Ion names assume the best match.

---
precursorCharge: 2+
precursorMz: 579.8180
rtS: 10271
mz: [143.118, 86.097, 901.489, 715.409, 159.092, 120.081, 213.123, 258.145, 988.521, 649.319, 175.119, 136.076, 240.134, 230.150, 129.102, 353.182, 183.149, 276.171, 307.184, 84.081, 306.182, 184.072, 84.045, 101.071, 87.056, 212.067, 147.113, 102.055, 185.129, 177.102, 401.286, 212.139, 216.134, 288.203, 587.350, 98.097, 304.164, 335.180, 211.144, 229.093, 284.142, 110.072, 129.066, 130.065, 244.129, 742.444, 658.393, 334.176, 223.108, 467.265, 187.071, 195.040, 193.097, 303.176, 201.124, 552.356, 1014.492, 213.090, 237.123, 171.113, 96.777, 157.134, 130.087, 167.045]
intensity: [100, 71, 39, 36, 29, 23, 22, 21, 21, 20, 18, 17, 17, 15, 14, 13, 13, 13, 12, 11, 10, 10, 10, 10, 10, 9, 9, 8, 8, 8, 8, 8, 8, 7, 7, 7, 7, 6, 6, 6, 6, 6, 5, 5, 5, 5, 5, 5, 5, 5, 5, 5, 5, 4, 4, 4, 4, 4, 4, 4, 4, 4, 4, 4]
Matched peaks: 175.119 [y1 +R] | 288.203 [y2 +L] | 401.286 [y3 +I] | 587.350 [y5 +AD] | 658.393 [y6 +A] | 715.409 [y7 +G] | 901.489 [y8 +W] | 988.521 [y9 +S] | 171.113 [b1 +[+57.0215]-L] | 258.145 [b2 +S] | 240.134 [b2-H2O] | 143.118 [a1] | 230.150 [a2] | 101.071 [internal-GA-CO] | 129.066 [internal-GA] | 187.071 [internal-AD] | 86.097 [Imm-L/I] | 159.092 [Imm-W]
Leading candidate: [+57.0215]-LSWGAADILR
Est. probability: 85%
Other candidates: -
Chemical formula: C52H83N15O15; Backbone bonds with an ion: 8 of 9; Neutral mass: 1157.621 Da

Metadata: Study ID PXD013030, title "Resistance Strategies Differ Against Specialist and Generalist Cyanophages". The sample: organism: Synechococcus; treatment: cyanophage infection. Digestion enzyme: trypsin. Instrument: Q Exactive; fragmentation: HCD.